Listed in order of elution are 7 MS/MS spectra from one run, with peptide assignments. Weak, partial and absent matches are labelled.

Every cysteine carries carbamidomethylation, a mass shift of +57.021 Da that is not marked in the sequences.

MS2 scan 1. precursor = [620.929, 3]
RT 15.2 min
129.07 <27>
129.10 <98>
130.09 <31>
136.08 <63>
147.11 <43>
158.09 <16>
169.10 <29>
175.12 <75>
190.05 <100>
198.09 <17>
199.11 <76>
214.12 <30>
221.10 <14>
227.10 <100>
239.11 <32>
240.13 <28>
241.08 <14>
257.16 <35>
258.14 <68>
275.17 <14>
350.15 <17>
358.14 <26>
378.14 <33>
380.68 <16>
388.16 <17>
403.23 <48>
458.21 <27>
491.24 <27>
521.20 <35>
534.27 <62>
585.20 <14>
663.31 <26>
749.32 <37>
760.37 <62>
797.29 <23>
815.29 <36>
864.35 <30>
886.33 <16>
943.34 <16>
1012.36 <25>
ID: (+42.01)-M(+15.99)EEHTEAGSAPEMGAQK
ID confidence: 0.99
Close rivals: none close
Mods: acetylation on the N-terminus and oxidation on M1
Species: Homo sapiens
Order not shown by the fragments: E2-H4, T5-E6, S9-A10, G14-A15
Annotation:
129.07 <27> = ?
129.10 <98> = y1-H2O
130.09 <31> = y1-NH3
136.08 <63> = ?
147.11 <43> = y1
158.09 <16> = ?
169.10 <29> = ?
175.12 <75> = ?
190.05 <100> = b1
198.09 <17> = ?
199.11 <76> = ?
214.12 <30> = ?
221.10 <14> = ?
227.10 <100> = ?
239.11 <32> = ?
240.13 <28> = ?
241.08 <14> = ?
257.16 <35> = y2-H2O
258.14 <68> = y2-NH3
275.17 <14> = y2
350.15 <17> = ?
358.14 <26> = int. PEM
378.14 <33> = ?
380.68 <16> = y7^2
388.16 <17> = int. MGAQ
403.23 <48> = y4
458.21 <27> = ?
491.24 <27> = ?
521.20 <35> = b4-CH4SO
534.27 <62> = y5
585.20 <14> = b4
663.31 <26> = y6
749.32 <37> = ?
760.37 <62> = y7
797.29 <23> = b6-H2O
815.29 <36> = b6
864.35 <30> = ?
886.33 <16> = b7
943.34 <16> = b8
1012.36 <25> = b9-H2O

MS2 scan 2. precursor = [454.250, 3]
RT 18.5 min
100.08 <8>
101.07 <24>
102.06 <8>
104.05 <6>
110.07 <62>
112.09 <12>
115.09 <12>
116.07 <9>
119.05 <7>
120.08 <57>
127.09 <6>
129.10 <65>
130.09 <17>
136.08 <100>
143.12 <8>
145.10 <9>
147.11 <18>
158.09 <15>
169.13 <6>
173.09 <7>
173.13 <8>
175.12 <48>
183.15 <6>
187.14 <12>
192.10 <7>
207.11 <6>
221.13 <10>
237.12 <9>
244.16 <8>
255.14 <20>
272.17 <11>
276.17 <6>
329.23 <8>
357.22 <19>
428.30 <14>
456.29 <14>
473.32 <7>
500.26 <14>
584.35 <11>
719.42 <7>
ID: RTVVQYLNNPR as its M+1 isotope
ID confidence: 0.65
Close rivals: RTVVQ(+0.98)YLNNPR 0.15; RTVVQYLN(+0.98)NPR 0.05
Species: Homo sapiens
Annotation, assuming the first:
100.08 <8> = ?
101.07 <24> = imm Q
102.06 <8> = ?
104.05 <6> = ?
110.07 <62> = ?
112.09 <12> = imm R-NH3
115.09 <12> = ?
116.07 <9> = ?
119.05 <7> = ?
120.08 <57> = ?
127.09 <6> = ?
129.10 <65> = ?
130.09 <17> = ?
136.08 <100> = imm Y
143.12 <8> = ?
145.10 <9> = ?
147.11 <18> = ?
158.09 <15> = y1-NH3
169.13 <6> = ?
173.09 <7> = ?
173.13 <8> = ?
175.12 <48> = y1
183.15 <6> = ?
187.14 <12> = ?
192.10 <7> = ?
207.11 <6> = ?
221.13 <10> = ?
237.12 <9> = ?
244.16 <8> = ?
255.14 <20> = y2-NH3
272.17 <11> = y2
276.17 <6> = ?
329.23 <8> = a3
357.22 <19> = b3
428.30 <14> = a4
456.29 <14> = b4
473.32 <7> = ?
500.26 <14> = y4
584.35 <11> = b5
719.42 <7> = ?

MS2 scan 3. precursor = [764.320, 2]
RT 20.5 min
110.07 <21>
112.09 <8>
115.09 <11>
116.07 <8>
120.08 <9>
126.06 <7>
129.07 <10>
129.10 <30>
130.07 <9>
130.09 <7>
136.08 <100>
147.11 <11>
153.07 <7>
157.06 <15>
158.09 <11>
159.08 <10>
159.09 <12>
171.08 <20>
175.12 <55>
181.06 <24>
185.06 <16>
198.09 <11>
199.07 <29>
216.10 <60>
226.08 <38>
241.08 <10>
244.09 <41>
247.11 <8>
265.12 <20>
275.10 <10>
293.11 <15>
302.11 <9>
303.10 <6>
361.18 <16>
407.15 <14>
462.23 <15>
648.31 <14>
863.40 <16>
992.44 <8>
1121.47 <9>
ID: NEYEESQWTGER
ID confidence: 0.99
Close rivals: none close
Mods: none
Species: Homo sapiens
Order not shown by the fragments: N1-E2, S6-Q7, G10-E11
Annotation:
110.07 <21> = ?
112.09 <8> = imm R-NH3
115.09 <11> = ?
116.07 <8> = ?
120.08 <9> = ?
126.06 <7> = ?
129.07 <10> = ?
129.10 <30> = ?
130.07 <9> = ?
130.09 <7> = ?
136.08 <100> = imm Y
147.11 <11> = ?
153.07 <7> = ?
157.06 <15> = ?
158.09 <11> = y1-NH3
159.08 <10> = int. TG
159.09 <12> = imm W
171.08 <20> = ?
175.12 <55> = y1
181.06 <24> = ?
185.06 <16> = ?
198.09 <11> = ?
199.07 <29> = ?
216.10 <60> = a2
226.08 <38> = b2-H2O
241.08 <10> = ?
244.09 <41> = b2
247.11 <8> = ?
265.12 <20> = int. EY-CO
275.10 <10> = int. EY-H2O
293.11 <15> = int. EY
302.11 <9> = ?
303.10 <6> = ?
361.18 <16> = y3
407.15 <14> = b3
462.23 <15> = y4
648.31 <14> = y5
863.40 <16> = y7
992.44 <8> = y8
1121.47 <9> = y9

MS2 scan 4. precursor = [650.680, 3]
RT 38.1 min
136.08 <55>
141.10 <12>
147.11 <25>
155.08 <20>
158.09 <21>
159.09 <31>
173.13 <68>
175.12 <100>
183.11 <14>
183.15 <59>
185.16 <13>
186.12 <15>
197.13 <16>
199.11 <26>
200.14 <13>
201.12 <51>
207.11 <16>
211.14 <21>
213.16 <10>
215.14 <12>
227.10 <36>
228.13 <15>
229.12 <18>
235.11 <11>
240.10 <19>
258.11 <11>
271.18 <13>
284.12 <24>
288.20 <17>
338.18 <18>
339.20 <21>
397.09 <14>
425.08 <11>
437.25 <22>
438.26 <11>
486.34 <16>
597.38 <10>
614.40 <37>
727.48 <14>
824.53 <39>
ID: SLEQGPEGPETPIQVVLR as its M+1 isotope
ID confidence: 0.85
Close rivals: none close
Mods: none
Species: Homo sapiens
Order not shown by the fragments: S1-L2, E3-T11
Annotation:
136.08 <55> = ?
141.10 <12> = ?
147.11 <25> = ?
155.08 <20> = int. GP
158.09 <21> = y1-NH3
159.09 <31> = ?
173.13 <68> = a2
175.12 <100> = y1
183.11 <14> = b2-H2O
183.15 <59> = int. PI-CO
185.16 <13> = int. VL-CO
186.12 <15> = ?
197.13 <16> = ?
199.11 <26> = int. TP
200.14 <13> = int. QV-CO
201.12 <51> = b2
207.11 <16> = ?
211.14 <21> = int. PI
213.16 <10> = int. VL
215.14 <12> = ?
227.10 <36> = int. PE
228.13 <15> = int. QV
229.12 <18> = ?
235.11 <11> = ?
240.10 <19> = int. EQ-H2O
258.11 <11> = int. EQ
271.18 <13> = y2-NH3
284.12 <24> = int. GPE
288.20 <17> = y2
338.18 <18> = ?
339.20 <21> = int. PIQ
397.09 <14> = ?
425.08 <11> = ?
437.25 <22> = ?
438.26 <11> = ?
486.34 <16> = y4
597.38 <10> = ?
614.40 <37> = y5
727.48 <14> = y6
824.53 <39> = y7

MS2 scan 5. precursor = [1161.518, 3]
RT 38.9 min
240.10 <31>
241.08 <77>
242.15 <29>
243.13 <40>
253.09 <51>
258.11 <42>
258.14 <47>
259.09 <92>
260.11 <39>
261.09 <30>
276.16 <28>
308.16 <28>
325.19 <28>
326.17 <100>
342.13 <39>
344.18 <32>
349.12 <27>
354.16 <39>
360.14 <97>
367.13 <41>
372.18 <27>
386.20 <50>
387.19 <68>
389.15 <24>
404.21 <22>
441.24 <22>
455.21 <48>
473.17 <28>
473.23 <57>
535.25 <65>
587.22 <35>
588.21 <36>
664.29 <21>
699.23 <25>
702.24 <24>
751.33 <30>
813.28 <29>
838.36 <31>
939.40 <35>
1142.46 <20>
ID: LTEELQTVEN(+0.98)GYHDNPTLEVMETSSEMQEK
ID confidence: 0.60
Close rivals: LTEELQTVENGYHDN(+0.98)PTLEVMETSSEMQEK 0.15; LTEELQ(+0.98)TVENGYHDNPTLEVMETSSEMQEK 0.10
Species: Homo sapiens
Annotation, assuming the first:
240.10 <31> = ?
241.08 <77> = ?
242.15 <29> = ?
243.13 <40> = ?
253.09 <51> = ?
258.11 <42> = ?
258.14 <47> = y2-H2O
259.09 <92> = ?
260.11 <39> = ?
261.09 <30> = ?
276.16 <28> = y2
308.16 <28> = ?
325.19 <28> = ?
326.17 <100> = b3-H2O
342.13 <39> = int. TEE-H2O
344.18 <32> = b3
349.12 <27> = ?
354.16 <39> = int. EEL-H2O
360.14 <97> = int. TEE
367.13 <41> = int. HDN
372.18 <27> = int. EEL
386.20 <50> = y3-H2O
387.19 <68> = y3-NH3
389.15 <24> = int. EMQ
404.21 <22> = y3
441.24 <22> = ?
455.21 <48> = b4-H2O
473.17 <28> = int. N(+0.98)GYH
473.23 <57> = ?
535.25 <65> = y4
587.22 <35> = ?
588.21 <36> = ?
664.29 <21> = y5
699.23 <25> = ?
702.24 <24> = ?
751.33 <30> = y6
813.28 <29> = ?
838.36 <31> = y7
939.40 <35> = y8
1142.46 <20> = ?

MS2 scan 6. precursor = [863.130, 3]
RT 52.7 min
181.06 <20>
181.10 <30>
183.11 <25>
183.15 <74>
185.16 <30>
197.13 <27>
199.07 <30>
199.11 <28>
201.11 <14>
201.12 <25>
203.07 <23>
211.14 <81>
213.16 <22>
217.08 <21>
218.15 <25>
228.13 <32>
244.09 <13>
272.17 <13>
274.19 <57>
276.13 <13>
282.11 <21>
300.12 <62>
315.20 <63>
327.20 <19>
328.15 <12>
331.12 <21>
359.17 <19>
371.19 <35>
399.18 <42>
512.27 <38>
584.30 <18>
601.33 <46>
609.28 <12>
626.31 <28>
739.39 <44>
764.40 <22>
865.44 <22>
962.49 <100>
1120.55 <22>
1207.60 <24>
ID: ESLPSDVINLVVLSSAPTYPTEVR as its M+1 isotope
ID confidence: 0.90
Close rivals: none close
Mods: none
Species: Homo sapiens
Order not shown by the fragments: E1-S2, L3-L13, S15-A16, P20-E22, V23-R24
Annotation:
181.06 <20> = ?
181.10 <30> = ?
183.11 <25> = ?
183.15 <74> = ?
185.16 <30> = ?
197.13 <27> = ?
199.07 <30> = b2-H2O
199.11 <28> = ?
201.11 <14> = ?
201.12 <25> = ?
203.07 <23> = ?
211.14 <81> = ?
213.16 <22> = ?
217.08 <21> = b2
218.15 <25> = ?
228.13 <32> = ?
244.09 <13> = ?
272.17 <13> = ?
274.19 <57> = y2
276.13 <13> = ?
282.11 <21> = int. PSD-H2O
300.12 <62> = int. PSD
315.20 <63> = ?
327.20 <19> = int. VIN
328.15 <12> = int. PTE
331.12 <21> = ?
359.17 <19> = ?
371.19 <35> = ?
399.18 <42> = ?
512.27 <38> = int. PSDVI
584.30 <18> = y5-NH3
601.33 <46> = y5
609.28 <12> = ?
626.31 <28> = int. PSDVIN
739.39 <44> = ?
764.40 <22> = y6
865.44 <22> = y7
962.49 <100> = y8
1120.55 <22> = y10
1207.60 <24> = y11

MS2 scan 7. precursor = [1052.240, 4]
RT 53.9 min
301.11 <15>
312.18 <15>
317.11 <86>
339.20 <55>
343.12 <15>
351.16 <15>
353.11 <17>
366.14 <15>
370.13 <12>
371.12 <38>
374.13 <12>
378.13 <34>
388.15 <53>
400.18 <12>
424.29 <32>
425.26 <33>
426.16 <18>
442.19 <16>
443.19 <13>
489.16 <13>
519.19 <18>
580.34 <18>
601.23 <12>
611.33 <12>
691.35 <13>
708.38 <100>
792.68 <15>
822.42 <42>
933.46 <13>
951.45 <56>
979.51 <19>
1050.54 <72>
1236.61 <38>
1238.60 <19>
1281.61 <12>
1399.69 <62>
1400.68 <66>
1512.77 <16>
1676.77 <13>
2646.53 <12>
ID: SNDAMVPIAGIQN(+0.98)GLDVEFDDAEQYIYWVENPGEIHR
ID confidence: 0.55
Close rivals: SNDAMVPIAGIQNGLDVEFDDAEQYIYWVENPGEIHR as its M+1 isotope 0.20; SNDAMVPIAGIQ(+0.98)NGLDVEFDDAEQYIYWVENPGEIHR 0.05; SNDAMVPIAGIQNGLDVEFDDAEQ(+0.98)YIYWVENPGEIHR 0.05
Species: Homo sapiens
Annotation, assuming the first:
301.11 <15> = int. NDA
312.18 <15> = y2
317.11 <86> = b3
339.20 <55> = int. PIAG
343.12 <15> = ?
351.16 <15> = ?
353.11 <17> = ?
366.14 <15> = ?
370.13 <12> = b4-H2O
371.12 <38> = b4-NH3
374.13 <12> = ?
378.13 <34> = int. FDD
388.15 <53> = b4
400.18 <12> = ?
424.29 <32> = ?
425.26 <33> = y3
426.16 <18> = ?
442.19 <16> = ?
443.19 <13> = ?
489.16 <13> = ?
519.19 <18> = b5
580.34 <18> = int. PIAGIQ
601.23 <12> = b6-NH3
611.33 <12> = y5
691.35 <13> = y6-NH3
708.38 <100> = y6
792.68 <15> = ?
822.42 <42> = y7
933.46 <13> = y8-H2O
951.45 <56> = y8
979.51 <19> = ?
1050.54 <72> = y9
1236.61 <38> = y10
1238.60 <19> = ?
1281.61 <12> = ?
1399.69 <62> = y11
1400.68 <66> = ?
1512.77 <16> = y12
1676.77 <13> = ?
2646.53 <12> = ?

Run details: The material is from Homo sapiens. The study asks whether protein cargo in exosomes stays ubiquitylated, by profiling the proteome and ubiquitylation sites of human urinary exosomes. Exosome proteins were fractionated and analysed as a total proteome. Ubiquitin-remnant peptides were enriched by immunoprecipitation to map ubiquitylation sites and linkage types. Urinary exosomes isolated from human urine; proteins digested, peptides fractionated for deep proteome analysis; ubiquitin-remnant (K-GG) peptides enriched by immunoprecipitation; LC-MS/MS on Q Exactive. Digestion enzyme: trypsin. The data were collected using HCD fragmentation.